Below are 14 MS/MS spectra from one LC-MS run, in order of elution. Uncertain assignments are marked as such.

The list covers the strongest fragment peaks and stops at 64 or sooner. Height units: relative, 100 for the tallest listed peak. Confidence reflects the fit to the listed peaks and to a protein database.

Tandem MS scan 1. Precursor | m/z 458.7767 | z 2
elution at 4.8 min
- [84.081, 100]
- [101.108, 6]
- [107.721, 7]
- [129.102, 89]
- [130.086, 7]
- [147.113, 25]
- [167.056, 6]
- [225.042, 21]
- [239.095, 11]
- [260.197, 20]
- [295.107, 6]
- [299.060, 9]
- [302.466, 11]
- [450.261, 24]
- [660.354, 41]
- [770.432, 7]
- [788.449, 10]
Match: KKAAEELK
Certainty: 0.90
Molecular formula: C40H73N11O13 | Backbone bonds with an ion: 4 of 7
Annotation: imm(K-NH3) at 84.08 | a_1 at 101.11 | y_1-H2O at 129.10 | y_1-NH3 at 130.09 | y_1 at 147.11 | y_2 at 260.20 | precursor-NH3++ at 450.26 | y_6 at 660.35 | b_7 at 770.43 | y_7 at 788.45

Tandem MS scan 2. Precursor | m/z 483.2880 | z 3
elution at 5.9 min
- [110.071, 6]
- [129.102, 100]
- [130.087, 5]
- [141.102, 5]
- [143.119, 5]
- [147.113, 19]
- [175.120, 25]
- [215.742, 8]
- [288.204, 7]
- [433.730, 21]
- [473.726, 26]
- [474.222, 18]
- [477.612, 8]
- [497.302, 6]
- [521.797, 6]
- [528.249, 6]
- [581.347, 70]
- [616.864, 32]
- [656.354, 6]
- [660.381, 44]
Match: not identified

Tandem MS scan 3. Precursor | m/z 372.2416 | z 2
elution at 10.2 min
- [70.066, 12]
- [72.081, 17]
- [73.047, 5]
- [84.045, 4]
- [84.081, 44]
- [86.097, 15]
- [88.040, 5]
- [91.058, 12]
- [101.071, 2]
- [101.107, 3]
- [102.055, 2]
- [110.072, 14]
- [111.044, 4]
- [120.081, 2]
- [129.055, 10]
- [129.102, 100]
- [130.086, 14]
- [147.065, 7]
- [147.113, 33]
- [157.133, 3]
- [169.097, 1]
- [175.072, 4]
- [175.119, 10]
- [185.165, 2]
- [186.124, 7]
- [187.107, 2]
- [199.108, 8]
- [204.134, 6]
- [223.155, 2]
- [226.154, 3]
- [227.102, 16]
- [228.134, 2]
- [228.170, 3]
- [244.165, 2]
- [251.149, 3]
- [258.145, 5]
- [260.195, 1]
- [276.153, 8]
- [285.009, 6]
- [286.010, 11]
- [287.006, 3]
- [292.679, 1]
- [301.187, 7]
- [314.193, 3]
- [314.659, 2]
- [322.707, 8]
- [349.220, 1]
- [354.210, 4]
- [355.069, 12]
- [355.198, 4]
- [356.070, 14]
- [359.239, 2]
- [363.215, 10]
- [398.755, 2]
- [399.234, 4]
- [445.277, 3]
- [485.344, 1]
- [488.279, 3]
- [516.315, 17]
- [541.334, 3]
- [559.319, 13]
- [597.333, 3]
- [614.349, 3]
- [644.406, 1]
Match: VKAGALGK
Certainty: 0.85
Molecular formula: C33H62N10O9 | Backbone bonds with an ion: 5 of 7
Annotation: imm(V) at 72.08 | imm(K-NH3) at 84.08 | imm(L/I) at 86.10 | imm(K) at 101.11 | y_1-H2O at 129.10 | y_1-NH3 at 130.09 | y_1 at 147.11 | y_2-H2O at 186.12 | y_2-NH3 at 187.11 | y_2 at 204.13 | b_2 at 228.17 | y_7-NH3++ at 314.19 | y_7++ at 322.71 | y_5 at 445.28 | y_6 at 516.32 | y_7 at 644.41

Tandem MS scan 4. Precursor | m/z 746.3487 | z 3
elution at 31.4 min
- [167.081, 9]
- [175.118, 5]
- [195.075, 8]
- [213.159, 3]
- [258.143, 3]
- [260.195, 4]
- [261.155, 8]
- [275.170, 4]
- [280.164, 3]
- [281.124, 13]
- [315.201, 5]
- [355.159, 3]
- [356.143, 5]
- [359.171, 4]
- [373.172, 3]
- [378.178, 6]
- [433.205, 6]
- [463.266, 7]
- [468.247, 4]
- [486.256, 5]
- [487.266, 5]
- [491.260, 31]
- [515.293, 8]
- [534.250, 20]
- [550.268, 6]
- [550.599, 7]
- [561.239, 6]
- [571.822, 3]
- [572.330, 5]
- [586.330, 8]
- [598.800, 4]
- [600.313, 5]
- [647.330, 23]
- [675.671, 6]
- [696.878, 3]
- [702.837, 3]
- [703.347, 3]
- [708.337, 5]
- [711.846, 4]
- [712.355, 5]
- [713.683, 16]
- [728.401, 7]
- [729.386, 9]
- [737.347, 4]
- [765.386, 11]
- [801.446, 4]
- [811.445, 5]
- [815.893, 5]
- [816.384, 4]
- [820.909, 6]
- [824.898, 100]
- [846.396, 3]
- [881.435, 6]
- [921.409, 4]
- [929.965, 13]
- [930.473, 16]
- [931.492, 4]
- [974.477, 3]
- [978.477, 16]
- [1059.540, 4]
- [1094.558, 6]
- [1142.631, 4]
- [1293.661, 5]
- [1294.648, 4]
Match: unidentified

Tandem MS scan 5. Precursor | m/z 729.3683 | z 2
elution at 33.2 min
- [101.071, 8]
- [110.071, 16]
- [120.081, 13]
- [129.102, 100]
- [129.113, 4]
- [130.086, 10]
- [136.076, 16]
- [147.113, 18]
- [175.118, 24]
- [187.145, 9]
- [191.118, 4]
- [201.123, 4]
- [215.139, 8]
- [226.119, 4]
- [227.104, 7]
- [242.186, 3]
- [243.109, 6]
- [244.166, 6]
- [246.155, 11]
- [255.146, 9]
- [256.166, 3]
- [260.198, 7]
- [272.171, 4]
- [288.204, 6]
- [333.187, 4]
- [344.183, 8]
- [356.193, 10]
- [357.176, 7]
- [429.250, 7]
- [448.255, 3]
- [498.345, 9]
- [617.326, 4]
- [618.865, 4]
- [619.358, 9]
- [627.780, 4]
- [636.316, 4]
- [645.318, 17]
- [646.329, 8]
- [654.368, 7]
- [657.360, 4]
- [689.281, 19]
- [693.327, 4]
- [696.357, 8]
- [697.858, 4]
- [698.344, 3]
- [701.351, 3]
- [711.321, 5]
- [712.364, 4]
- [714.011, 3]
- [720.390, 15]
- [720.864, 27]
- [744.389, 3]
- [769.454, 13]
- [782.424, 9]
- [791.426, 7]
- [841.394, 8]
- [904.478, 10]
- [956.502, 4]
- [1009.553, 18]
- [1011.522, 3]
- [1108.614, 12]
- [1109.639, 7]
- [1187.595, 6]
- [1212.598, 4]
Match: NRESSDIPALEAR
Certainty: 0.30
Annotation: imm(R) at 129.11 | y_1 at 175.12 | y_2 at 246.16 | b_6 at 689.28 | precursor-NH3++ at 720.86 | y_7 at 769.45 | y_11 at 1187.60 | b_11 at 1212.60
Probable second peptide in the scan: GYKVNLQHALGTR [z=2] - y_3 at 333.19 | b_4 at 448.26 | y_6 at 654.37 | y_7 at 782.42 | y_9 at 1009.55 | y_10 at 1108.61

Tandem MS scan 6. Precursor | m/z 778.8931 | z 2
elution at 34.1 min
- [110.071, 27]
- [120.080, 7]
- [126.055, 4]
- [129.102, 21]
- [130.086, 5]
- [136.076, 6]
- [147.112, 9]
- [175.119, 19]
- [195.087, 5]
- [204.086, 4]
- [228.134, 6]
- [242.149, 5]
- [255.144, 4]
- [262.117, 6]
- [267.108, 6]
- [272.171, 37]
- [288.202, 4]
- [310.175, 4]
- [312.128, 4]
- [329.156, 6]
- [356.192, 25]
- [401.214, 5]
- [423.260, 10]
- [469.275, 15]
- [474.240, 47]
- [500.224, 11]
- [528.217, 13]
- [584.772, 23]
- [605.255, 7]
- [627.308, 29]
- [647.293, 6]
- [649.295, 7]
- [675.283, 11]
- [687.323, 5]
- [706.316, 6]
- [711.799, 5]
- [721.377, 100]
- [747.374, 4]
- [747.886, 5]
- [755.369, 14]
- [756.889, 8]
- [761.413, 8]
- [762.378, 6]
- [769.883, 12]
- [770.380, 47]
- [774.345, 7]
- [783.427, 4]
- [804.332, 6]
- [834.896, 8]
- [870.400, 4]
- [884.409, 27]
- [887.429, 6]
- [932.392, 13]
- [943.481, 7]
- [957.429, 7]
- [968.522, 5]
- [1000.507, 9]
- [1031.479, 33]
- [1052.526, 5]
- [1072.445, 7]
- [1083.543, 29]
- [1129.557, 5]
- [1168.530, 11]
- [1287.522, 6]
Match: no peptide assigned

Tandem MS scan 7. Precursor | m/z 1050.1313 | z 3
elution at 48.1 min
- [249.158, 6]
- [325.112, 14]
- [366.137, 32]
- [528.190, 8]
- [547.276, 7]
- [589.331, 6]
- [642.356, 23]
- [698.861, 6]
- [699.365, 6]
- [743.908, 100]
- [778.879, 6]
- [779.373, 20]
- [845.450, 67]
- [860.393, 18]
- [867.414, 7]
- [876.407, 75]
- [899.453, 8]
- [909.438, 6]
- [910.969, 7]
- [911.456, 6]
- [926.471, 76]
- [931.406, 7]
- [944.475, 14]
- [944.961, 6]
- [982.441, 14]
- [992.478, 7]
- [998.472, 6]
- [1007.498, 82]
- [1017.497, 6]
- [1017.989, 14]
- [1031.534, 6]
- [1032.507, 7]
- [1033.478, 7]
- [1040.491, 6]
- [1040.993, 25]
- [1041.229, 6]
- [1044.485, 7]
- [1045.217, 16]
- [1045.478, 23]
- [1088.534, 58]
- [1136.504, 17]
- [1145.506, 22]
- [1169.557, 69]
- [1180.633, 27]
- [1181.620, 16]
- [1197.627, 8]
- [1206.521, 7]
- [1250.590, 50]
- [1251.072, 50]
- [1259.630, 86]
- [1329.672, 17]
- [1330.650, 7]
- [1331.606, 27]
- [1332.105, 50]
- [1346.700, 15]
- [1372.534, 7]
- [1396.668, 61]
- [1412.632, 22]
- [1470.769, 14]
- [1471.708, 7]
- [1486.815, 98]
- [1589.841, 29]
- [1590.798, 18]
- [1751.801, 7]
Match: unknown

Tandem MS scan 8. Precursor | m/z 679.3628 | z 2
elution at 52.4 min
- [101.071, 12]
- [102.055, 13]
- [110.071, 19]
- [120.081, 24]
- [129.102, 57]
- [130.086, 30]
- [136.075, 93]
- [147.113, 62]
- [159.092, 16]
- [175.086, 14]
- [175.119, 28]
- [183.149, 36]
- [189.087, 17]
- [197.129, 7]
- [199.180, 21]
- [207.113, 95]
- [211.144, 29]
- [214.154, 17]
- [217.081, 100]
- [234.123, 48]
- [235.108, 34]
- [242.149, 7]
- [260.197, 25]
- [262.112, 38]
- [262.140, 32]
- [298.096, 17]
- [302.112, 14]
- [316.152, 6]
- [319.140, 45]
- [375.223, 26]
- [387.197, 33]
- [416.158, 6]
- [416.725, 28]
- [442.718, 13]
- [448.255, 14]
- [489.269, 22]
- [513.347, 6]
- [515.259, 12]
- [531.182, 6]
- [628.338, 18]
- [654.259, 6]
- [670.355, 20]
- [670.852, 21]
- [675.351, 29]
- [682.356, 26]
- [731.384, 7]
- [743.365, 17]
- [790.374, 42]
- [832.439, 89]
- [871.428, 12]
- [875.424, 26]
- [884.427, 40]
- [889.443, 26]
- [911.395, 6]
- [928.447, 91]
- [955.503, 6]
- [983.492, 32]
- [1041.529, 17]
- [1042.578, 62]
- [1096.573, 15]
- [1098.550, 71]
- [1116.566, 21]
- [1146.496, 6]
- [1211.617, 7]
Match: SEVPLPTSASLEK
Certainty: 0.50
Annotation: imm(E) at 102.06 | y_1-H2O at 129.10 | y_1-NH3 at 130.09 | y_1 at 147.11 | a_2 at 189.09 | b_2 at 217.08 | b_3 at 316.15 | y_8++ at 416.73 | precursor-H2O++ at 670.36 | precursor-NH3++ at 670.85 | y_8 at 832.44 | y_10 at 1042.58 | b_12 at 1211.62
Probable second peptide in the scan: AYIC[Carbamidomethyl]HQDQEVDWNDLK [z=3] - b_2 at 235.11 | y_2 at 260.20 | y_3 at 375.22 | y_4 at 489.27 | y_5 at 675.35 | y_6 at 790.37 | y_7 at 889.44

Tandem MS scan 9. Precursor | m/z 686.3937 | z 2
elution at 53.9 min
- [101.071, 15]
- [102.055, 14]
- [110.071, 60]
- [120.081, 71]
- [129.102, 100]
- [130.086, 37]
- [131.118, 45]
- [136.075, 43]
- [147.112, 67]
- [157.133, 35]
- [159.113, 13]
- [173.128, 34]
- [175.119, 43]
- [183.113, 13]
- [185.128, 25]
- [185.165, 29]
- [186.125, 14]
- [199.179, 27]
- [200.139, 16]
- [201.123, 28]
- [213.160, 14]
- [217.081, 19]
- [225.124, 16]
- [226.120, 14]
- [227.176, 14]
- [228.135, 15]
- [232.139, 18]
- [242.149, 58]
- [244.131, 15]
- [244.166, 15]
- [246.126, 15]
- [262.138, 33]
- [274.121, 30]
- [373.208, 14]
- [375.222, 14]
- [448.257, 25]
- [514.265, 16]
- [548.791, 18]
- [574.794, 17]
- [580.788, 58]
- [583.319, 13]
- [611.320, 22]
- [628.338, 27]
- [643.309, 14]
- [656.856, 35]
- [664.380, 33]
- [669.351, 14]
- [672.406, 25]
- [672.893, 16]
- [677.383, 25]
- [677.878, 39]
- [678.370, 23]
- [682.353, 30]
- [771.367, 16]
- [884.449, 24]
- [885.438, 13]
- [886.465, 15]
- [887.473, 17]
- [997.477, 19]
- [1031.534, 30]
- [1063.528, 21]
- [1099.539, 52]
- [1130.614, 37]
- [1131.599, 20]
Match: no peptide assigned

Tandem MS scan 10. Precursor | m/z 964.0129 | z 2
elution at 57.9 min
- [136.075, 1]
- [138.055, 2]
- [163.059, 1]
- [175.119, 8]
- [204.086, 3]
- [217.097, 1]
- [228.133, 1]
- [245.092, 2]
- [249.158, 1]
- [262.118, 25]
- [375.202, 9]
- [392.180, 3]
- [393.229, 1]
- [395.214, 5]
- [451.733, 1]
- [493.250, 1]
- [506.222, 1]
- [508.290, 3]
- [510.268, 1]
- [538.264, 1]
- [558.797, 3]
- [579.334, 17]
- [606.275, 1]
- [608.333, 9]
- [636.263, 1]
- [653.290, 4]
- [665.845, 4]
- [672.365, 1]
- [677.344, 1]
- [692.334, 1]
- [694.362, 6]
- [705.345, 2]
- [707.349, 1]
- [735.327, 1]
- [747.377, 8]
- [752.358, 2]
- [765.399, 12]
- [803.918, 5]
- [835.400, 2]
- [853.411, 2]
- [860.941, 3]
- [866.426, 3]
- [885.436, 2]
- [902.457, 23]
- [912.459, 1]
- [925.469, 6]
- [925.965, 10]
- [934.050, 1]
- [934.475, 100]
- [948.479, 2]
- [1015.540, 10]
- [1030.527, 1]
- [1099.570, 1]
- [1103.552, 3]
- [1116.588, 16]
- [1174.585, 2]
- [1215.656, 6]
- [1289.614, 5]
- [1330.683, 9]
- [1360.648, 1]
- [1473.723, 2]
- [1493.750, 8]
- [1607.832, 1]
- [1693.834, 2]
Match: no reliable match

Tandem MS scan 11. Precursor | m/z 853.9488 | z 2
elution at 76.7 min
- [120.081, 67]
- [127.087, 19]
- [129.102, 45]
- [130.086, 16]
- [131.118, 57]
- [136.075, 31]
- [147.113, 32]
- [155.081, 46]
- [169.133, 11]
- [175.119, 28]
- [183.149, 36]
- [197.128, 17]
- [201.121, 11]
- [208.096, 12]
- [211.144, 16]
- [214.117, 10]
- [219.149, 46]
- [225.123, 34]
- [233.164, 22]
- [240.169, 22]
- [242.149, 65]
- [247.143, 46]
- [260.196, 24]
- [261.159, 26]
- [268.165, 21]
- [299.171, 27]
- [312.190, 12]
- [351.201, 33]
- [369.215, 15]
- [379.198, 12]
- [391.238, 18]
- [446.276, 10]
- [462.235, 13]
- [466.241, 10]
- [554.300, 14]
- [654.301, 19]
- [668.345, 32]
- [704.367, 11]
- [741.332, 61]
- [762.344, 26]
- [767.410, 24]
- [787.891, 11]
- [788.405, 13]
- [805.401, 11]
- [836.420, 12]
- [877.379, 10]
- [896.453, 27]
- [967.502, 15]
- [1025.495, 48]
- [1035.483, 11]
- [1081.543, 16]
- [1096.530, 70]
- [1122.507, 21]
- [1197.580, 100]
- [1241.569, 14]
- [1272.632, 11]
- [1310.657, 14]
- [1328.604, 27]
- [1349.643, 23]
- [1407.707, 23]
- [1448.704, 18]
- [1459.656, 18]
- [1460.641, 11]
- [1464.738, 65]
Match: none found
Some peaks fit a peptide that may have been co-isolated: LQGPITAEEVNYMLK [z=2] - y_1 at 147.11 | b_2 at 242.15 | y_2 at 260.20 | b_3 at 299.17 | y_3 at 391.24 | y_4 at 554.30 | y_5 at 668.35 | y_6 at 767.41 | y_7 at 896.45 | y_8 at 1025.50 | y_9 at 1096.53 | y_10 at 1197.58 | y_11 at 1310.66 | y_13 at 1464.74

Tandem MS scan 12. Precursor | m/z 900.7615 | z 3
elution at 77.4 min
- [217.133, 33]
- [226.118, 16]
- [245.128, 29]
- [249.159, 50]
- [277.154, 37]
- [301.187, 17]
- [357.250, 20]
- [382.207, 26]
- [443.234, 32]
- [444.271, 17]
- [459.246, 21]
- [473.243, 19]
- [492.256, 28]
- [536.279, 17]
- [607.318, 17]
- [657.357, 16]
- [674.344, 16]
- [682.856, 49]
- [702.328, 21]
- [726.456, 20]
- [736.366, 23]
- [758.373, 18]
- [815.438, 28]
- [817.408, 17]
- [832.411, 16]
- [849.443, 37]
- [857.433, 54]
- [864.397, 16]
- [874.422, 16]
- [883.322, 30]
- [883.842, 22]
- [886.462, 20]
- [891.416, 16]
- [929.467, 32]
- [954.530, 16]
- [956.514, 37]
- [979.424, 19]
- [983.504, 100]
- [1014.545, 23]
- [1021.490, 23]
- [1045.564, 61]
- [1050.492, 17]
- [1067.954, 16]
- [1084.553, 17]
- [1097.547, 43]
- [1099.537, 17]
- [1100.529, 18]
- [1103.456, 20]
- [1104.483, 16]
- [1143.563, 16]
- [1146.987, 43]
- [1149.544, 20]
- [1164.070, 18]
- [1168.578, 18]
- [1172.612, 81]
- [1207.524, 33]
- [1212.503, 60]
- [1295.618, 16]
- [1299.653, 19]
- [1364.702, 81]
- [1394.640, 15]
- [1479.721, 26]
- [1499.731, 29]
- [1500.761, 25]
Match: unassigned

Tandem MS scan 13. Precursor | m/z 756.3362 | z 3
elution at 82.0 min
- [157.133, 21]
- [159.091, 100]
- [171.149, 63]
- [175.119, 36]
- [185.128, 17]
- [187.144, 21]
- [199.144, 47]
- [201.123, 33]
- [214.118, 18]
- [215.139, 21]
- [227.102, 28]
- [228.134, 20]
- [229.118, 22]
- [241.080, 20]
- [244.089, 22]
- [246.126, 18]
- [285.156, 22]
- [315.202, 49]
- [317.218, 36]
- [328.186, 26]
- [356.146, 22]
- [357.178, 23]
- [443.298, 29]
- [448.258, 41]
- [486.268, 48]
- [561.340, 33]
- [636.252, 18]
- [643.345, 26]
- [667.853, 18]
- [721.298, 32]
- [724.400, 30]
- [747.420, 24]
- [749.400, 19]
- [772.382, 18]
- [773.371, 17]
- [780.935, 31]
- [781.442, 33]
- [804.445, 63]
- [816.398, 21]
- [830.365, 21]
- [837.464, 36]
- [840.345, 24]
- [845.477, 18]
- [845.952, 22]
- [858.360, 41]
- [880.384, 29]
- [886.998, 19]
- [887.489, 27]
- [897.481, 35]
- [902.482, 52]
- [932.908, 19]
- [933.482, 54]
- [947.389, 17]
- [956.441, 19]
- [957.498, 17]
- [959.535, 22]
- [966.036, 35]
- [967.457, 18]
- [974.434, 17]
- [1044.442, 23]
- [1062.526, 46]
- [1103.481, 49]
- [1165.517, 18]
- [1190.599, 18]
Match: no reliable match

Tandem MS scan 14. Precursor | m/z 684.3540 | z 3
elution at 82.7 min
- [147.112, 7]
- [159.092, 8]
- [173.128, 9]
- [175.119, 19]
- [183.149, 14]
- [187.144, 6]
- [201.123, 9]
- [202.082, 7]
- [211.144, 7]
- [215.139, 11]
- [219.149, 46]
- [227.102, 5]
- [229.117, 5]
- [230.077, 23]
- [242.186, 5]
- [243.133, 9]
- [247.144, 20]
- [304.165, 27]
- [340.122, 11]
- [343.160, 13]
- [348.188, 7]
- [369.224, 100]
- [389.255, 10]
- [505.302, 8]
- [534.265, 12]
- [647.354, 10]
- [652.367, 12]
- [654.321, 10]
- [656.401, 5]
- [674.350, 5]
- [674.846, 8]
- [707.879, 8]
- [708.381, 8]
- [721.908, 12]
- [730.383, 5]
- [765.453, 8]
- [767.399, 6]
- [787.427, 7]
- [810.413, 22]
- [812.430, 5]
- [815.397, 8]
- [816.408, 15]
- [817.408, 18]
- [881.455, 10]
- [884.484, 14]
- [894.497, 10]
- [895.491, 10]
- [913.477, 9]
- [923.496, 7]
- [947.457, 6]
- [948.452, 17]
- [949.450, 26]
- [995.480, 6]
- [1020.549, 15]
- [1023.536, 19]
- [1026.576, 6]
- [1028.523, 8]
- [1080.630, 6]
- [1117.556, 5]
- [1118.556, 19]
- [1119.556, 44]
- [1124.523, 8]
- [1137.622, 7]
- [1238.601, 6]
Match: unassigned

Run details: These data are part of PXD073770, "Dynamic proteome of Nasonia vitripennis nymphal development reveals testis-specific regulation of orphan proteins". The biological material was derived from Nasonia vitripennis. The sample was digested using trypsin. Acquisition was done on Q Exactive HF.